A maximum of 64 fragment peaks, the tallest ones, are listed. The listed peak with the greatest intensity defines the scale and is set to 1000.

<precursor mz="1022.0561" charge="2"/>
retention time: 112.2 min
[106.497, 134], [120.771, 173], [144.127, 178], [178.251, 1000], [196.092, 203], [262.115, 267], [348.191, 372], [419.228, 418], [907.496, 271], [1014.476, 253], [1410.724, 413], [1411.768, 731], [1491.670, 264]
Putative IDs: {"SFIAITPSLVDFTIDYLK": 0.60}
Measured neutral mass: 2042.098 Da
Ions assigned: 419.228 is b4, 1410.724 is y12, 348.191 is b3

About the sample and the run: Recorded for this sample: organism: Saccharomyces cerevisiae. Proteins were digested with trypsin. Fragmentation technique: HCD.